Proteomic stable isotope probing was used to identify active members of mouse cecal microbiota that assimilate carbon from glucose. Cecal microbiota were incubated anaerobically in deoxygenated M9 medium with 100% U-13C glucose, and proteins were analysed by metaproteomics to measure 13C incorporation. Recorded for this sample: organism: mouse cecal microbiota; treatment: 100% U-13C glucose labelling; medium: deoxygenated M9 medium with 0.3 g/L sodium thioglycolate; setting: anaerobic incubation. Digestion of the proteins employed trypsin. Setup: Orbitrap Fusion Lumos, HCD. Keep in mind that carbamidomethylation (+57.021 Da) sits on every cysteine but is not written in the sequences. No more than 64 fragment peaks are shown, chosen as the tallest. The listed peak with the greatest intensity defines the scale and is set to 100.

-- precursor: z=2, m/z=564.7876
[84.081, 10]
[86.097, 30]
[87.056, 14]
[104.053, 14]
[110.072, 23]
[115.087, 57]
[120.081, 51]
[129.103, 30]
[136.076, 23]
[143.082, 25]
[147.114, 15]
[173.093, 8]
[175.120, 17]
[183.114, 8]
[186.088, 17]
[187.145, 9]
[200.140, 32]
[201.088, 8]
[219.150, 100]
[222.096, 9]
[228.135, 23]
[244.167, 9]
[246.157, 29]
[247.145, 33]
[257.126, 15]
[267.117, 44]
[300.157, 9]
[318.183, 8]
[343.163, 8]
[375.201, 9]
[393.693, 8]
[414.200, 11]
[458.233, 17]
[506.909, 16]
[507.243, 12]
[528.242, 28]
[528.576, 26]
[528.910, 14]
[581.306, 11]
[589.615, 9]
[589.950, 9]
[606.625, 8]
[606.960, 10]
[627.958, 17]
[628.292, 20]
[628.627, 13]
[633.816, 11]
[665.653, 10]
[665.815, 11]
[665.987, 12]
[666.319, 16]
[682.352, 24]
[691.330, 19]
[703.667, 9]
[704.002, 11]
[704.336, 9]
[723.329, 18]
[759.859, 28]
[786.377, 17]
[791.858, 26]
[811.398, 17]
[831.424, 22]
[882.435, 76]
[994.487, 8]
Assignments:
m/z 175.12: y1 +R
m/z 246.16: y2 +A
m/z 581.31: y5 +TAY
m/z 682.35: y6 +T
m/z 811.40: y7 +E
m/z 882.44: y8 +A
m/z 247.15: b2 +FV
m/z 318.18: b3 +A
m/z 219.15: a2
m/z 300.16: VAE internal
m/z 120.08: imm. F
m/z 136.08: imm. Y
Proposed peptides:
#1 FVAETTAYAR (0.99)
Elemental formula: C51H77N13O16
Mass error: -0.4 ppm
Share of listed intensity explained: 32%
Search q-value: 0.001
Observed mass: 1127.561 Da
Residues whose order the peaks leave open: F1-V2, T6-Y8